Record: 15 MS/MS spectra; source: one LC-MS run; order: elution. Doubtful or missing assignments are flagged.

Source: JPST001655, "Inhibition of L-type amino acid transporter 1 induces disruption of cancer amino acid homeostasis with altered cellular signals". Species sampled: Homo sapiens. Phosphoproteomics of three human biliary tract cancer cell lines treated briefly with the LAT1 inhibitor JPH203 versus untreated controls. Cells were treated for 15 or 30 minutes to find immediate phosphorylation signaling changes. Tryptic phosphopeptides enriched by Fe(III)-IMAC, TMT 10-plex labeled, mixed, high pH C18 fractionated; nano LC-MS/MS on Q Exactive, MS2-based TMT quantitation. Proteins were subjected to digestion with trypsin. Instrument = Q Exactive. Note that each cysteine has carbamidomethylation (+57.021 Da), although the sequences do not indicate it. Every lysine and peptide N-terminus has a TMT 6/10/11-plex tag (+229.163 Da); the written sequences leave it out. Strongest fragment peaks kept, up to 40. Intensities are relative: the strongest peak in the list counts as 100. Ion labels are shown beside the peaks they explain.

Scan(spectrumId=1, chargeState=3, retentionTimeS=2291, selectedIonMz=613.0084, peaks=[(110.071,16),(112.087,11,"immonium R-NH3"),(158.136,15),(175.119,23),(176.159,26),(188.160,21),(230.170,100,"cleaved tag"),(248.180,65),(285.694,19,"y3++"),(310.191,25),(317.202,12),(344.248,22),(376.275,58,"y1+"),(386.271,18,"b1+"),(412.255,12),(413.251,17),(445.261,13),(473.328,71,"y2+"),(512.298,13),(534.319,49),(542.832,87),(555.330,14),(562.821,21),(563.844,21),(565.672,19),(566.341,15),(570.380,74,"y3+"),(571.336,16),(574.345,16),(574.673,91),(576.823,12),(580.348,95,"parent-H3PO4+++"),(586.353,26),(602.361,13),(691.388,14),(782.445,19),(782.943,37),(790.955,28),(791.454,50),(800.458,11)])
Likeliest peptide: RLSREQST[Phospho]PPK (confidence 0.55); alternatively RLS[Phospho]REQSTPPK (confidence 0.15); alternatively RLSREQS[Phospho]TPPK (confidence 0.15)
From protein: La-related protein 4B (LARP4B, Q92615) | Location: 725-735

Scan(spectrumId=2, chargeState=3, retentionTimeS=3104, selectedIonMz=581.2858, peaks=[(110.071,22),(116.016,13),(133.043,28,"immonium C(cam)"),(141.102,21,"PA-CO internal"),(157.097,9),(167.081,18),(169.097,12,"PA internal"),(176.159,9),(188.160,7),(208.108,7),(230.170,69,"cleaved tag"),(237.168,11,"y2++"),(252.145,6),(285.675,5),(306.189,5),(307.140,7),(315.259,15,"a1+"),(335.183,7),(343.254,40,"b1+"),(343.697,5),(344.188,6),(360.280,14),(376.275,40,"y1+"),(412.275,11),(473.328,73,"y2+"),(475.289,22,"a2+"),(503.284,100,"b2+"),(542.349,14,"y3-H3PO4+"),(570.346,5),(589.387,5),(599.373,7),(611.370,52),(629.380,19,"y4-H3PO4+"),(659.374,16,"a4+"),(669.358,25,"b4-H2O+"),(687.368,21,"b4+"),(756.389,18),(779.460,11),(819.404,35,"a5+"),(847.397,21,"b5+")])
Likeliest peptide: LCPSCPASS[Phospho]PK (confidence 0.95); alternatively LCPSCPAS[Phospho]SPK (confidence 0.05)
Mods: phosphorylation on S9 | From protein: Insulin receptor substrate 2 (IRS2, Q9Y4H2) | Location: 612-622 | Stretches of unproven order: P3-S4, P6-S9

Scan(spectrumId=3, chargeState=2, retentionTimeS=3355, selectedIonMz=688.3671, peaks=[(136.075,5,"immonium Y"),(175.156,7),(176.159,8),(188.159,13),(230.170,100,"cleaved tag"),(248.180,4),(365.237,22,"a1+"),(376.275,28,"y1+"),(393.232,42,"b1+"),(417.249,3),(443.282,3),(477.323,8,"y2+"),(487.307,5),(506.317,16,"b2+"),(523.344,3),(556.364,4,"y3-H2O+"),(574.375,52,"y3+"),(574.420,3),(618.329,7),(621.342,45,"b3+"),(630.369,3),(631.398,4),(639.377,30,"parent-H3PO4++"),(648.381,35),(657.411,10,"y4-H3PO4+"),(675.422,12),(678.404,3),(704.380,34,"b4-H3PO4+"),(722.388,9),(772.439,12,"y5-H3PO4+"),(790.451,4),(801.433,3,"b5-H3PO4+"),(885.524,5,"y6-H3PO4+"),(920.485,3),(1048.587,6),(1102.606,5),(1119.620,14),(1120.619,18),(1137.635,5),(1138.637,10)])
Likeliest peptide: YLDT[Phospho]PTK (confidence 0.99)
Mods: phosphorylation on T4 | From protein: Methylcytosine dioxygenase TET3 (TET3, O43151) | Location: 805-811 | Stretches of unproven order: none

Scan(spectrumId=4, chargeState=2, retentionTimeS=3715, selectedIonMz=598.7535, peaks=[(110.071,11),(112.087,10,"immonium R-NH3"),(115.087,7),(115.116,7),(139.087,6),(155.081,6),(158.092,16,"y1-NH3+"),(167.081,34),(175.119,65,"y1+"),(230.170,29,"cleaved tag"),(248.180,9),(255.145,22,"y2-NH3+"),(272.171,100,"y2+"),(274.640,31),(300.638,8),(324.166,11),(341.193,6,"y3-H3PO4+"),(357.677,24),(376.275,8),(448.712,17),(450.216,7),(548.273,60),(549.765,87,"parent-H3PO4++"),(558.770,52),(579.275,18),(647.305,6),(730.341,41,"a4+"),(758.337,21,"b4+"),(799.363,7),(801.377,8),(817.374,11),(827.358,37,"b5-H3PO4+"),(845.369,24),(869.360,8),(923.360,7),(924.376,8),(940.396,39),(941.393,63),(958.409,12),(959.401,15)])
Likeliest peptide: LS[Phospho]TM[Oxidation]S[Phospho]PR (confidence 0.70); alternatively LST[Phospho]M[Oxidation]S[Phospho]PR (confidence 0.30)
From protein: MORC family CW-type zinc finger protein 4 (MORC4, Q8TE76) | Location: 32-38

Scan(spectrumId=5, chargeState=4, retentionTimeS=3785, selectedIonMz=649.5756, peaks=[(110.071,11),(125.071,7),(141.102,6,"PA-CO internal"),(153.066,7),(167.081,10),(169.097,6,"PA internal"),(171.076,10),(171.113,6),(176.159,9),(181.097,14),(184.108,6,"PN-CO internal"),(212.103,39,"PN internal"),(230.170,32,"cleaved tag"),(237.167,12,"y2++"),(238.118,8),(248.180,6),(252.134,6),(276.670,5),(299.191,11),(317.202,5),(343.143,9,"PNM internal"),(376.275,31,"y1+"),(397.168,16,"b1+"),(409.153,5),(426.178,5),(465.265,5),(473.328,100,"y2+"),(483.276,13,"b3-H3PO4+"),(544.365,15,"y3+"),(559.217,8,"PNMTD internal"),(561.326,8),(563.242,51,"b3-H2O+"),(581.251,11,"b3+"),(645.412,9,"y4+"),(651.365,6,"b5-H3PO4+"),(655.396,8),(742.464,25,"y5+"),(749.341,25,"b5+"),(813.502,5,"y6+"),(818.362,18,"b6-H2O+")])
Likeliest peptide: S[Phospho]PSPASTSTVPNMTDAPTAPK (confidence 0.80); alternatively SPS[Phospho]PASTSTVPNMTDAPTAPK (confidence 0.10)
From protein: Little elongation complex subunit 2 (ICE2, Q659A1) | Location: 416-436

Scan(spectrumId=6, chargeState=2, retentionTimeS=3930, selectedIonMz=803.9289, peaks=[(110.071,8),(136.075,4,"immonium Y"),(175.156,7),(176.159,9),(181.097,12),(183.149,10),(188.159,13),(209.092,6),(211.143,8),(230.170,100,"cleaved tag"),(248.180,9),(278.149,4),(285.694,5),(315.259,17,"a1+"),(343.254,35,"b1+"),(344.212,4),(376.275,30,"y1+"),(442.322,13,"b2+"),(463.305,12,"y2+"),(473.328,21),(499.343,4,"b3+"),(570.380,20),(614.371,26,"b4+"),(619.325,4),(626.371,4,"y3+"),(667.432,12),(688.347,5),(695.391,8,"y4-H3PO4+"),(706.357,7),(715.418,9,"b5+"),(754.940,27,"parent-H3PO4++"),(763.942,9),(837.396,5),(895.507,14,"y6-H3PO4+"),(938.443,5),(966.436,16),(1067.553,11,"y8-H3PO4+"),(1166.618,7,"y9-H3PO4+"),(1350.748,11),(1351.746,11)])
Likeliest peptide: LVGDTVS[Phospho]YSK (confidence 0.98)
Mods: phosphorylation on S7 | From protein: Sodium-dependent phosphate transporter 2 (SLC20A2, Q08357) | Location: 416-425 | Stretches of unproven order: V6-S7

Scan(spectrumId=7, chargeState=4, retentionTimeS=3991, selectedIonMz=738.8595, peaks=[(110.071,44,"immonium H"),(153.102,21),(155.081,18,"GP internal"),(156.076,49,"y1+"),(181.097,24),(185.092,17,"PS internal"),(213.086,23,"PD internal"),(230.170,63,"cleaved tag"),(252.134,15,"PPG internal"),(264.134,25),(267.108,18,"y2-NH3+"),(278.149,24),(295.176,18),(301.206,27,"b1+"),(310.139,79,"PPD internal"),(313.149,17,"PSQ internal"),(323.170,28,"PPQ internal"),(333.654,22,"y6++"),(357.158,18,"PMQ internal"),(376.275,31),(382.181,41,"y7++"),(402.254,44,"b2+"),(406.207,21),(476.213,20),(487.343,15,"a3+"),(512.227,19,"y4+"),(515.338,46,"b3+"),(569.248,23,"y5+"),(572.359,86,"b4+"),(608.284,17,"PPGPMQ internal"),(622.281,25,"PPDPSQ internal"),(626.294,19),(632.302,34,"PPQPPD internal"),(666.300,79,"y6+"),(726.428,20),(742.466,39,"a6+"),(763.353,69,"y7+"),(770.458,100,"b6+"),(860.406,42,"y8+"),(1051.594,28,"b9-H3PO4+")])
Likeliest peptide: ATLGPTPTT[Phospho]PPQPPDPSQPPPGPMQH (confidence 0.50); alternatively ATLGPTPT[Phospho]TPPQPPDPSQPPPGPMQH (confidence 0.25); alternatively ATLGPTPTTPPQPPDPS[Phospho]QPPPGPMQH (confidence 0.10)
From protein: E3 ubiquitin-protein ligase PPP1R11 (PPP1R11, O60927) | Location: 101-126

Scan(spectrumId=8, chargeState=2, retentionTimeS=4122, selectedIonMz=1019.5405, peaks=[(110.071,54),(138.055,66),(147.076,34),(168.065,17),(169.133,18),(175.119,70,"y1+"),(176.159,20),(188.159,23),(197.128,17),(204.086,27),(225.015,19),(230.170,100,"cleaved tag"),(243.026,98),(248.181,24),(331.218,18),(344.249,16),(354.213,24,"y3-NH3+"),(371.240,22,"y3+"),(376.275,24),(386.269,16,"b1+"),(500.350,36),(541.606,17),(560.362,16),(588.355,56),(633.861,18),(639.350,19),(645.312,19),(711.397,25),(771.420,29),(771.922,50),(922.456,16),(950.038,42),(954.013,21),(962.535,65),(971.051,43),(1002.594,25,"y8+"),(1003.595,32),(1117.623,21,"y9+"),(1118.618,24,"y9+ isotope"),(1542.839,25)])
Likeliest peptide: RRS[Phospho]PDDELLYLPVR (confidence 0.90)
Mods: phosphorylation on S3 | From protein: Tumor protein 63 (TP63, Q9H3D4) | Location: 393-406 | Stretches of unproven order: R2-D5, E7-L11, P12-V13

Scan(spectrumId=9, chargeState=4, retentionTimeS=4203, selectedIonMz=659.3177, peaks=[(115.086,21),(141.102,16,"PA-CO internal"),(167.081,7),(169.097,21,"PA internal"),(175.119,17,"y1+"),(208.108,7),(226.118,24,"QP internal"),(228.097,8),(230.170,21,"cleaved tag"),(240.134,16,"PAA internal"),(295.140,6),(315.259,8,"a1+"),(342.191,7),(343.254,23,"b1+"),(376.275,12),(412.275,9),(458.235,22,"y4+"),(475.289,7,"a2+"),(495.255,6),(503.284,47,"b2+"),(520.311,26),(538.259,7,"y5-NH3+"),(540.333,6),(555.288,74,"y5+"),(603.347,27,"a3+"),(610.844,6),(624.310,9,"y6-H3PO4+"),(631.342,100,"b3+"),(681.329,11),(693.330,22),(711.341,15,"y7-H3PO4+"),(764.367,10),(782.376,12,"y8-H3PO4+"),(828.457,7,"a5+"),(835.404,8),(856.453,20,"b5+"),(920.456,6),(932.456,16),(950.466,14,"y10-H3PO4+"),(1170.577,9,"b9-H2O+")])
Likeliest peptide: LCQPQSTGSLLGDPAASS[Phospho]PPGER (confidence 0.95)
Mods: phosphorylation on S18 | From protein: RNA polymerase II elongation factor ELL (ELL, P55199) | Location: 292-314 | Stretches of unproven order: P4-Q5, S6-S18, P20-E22

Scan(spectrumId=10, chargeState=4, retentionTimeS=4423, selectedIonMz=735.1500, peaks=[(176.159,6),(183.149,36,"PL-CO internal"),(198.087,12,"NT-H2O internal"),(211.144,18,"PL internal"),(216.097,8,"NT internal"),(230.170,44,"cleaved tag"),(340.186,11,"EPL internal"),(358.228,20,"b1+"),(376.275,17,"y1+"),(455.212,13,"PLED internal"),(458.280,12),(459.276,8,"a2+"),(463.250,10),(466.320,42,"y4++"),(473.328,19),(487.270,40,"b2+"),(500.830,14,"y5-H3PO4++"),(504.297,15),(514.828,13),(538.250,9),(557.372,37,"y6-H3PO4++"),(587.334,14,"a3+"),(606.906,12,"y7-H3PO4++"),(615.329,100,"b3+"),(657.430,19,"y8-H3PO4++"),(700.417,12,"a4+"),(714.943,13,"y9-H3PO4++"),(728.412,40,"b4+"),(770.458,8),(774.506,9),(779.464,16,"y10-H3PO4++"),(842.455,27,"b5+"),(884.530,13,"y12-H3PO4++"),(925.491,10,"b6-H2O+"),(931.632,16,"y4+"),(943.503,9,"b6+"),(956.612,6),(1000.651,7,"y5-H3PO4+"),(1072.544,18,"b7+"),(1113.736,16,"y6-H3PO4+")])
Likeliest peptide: QEQINTEPLEDTVLS[Phospho]PTKK (confidence 0.99)
Mods: phosphorylation on S15 | From protein: DNA-directed RNA polymerase I subunit RPA34 (POLR1G, O15446) | Location: 271-289 | Stretches of unproven order: P8-S15, P16-K18

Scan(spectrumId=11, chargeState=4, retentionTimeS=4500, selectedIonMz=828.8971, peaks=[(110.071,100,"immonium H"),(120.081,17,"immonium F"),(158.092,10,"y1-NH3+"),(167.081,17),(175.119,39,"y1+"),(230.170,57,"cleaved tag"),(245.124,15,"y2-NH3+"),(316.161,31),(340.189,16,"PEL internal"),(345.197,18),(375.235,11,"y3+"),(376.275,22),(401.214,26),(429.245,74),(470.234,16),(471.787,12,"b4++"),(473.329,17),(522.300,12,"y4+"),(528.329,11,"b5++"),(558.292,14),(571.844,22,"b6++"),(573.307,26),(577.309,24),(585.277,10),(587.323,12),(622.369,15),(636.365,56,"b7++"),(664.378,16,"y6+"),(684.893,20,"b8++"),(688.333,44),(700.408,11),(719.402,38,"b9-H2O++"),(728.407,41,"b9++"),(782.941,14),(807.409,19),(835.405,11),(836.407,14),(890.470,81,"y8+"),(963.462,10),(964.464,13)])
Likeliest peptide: EKPELSEPSHLNGPS[Phospho]S[Phospho]DPEAAFLSR (confidence 0.55); alternatively EKPELSEPS[Phospho]HLNGPSS[Phospho]DPEAAFLSR (confidence 0.20); alternatively EKPELSEPS[Phospho]HLNGPS[Phospho]SDPEAAFLSR (confidence 0.15)
From protein: Serine/threonine-protein kinase WNK1 (WNK1, Q9H4A3) | Location: 1997-2021

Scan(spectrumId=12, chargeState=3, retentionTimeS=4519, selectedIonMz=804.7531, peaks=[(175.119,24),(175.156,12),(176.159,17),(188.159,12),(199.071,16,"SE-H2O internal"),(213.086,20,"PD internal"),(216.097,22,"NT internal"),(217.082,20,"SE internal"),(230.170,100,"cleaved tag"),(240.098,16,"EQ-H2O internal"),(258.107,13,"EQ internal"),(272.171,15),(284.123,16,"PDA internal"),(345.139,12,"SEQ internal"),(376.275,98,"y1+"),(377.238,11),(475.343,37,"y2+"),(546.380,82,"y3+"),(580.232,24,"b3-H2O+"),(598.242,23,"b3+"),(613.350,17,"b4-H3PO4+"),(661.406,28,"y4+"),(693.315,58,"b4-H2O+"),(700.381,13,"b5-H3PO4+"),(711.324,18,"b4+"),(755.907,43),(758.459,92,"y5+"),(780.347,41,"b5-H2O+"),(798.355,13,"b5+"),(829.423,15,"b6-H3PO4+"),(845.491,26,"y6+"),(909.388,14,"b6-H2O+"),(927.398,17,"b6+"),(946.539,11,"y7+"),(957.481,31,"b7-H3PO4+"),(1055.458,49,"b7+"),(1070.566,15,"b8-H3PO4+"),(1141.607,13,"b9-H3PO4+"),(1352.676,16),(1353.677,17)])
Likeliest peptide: S[Phospho]NSLSEQLAINTSPDAVK (confidence 0.90); alternatively SNS[Phospho]LSEQLAINTSPDAVK (confidence 0.10)
Mods: phosphorylation on S1 | From protein: FK506-binding protein 15 (FKBP15, Q5T1M5) | Location: 344-361 | Stretches of unproven order: S1-S3, L8-N11

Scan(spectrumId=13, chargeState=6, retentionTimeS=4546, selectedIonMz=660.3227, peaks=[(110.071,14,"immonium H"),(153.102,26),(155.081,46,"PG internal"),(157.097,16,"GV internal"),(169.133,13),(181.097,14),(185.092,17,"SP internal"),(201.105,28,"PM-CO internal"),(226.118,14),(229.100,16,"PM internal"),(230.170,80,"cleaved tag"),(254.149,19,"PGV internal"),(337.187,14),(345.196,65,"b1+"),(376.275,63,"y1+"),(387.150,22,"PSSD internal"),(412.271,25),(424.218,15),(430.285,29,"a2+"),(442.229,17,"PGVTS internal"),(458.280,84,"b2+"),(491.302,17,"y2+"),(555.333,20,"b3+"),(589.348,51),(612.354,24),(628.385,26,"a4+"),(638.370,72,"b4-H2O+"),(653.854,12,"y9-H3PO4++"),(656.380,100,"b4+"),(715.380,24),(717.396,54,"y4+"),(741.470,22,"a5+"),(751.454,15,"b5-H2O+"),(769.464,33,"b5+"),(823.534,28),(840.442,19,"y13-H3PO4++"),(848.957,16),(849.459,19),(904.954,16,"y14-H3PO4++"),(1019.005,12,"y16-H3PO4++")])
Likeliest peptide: DLPTIPGVTSPSSDEPPMEASQSHLRNS[Phospho]PEDK (confidence 0.85)
Mods: phosphorylation on S28 | From protein: Eukaryotic translation initiation factor 4E-binding protein 1 (EIF4EBP1, Q13541) | Location: 74-105 | Stretches of unproven order: P6-S28, P29-E30

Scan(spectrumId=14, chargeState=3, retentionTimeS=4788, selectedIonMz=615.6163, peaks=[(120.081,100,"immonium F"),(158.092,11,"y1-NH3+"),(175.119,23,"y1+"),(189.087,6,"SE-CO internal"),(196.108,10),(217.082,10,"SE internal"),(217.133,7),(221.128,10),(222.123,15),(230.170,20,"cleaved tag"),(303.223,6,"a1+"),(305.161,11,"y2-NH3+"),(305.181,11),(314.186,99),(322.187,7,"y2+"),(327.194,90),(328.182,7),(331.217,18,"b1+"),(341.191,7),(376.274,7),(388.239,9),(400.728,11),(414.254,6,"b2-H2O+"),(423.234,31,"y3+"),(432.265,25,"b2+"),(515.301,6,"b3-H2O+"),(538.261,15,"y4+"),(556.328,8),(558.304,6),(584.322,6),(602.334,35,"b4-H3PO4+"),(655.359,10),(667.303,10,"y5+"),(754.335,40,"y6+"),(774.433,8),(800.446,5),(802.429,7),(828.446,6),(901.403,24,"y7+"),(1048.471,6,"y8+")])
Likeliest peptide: TTTS[Phospho]PFFSEDTFR (confidence 0.75); alternatively TTT[Phospho]SPFFSEDTFR (confidence 0.25)
From protein: Zinc finger protein 827 (ZNF827, Q17R98) | Location: 757-769

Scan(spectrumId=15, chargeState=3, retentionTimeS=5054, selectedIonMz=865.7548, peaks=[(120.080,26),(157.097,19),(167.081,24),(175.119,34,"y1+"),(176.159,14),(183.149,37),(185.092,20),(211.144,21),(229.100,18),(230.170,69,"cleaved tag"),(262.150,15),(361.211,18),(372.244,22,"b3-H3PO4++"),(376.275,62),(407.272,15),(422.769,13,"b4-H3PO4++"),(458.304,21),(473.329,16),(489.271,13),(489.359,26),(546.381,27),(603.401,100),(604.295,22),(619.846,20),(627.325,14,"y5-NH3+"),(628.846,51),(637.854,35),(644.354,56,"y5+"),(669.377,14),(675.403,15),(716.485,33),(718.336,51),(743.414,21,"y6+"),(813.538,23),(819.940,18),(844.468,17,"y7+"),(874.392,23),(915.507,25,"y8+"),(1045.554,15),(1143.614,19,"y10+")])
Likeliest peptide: KSS[Phospho]TVS[Phospho]EDVEATVPMLQR (confidence 0.50); alternatively KS[Phospho]STVS[Phospho]EDVEATVPMLQR (confidence 0.25); alternatively KSST[Phospho]VS[Phospho]EDVEATVPMLQR (confidence 0.05)
From protein: Volume-regulated anion channel subunit LRRC8A (LRRC8A, Q8IWT6) | Location: 197-214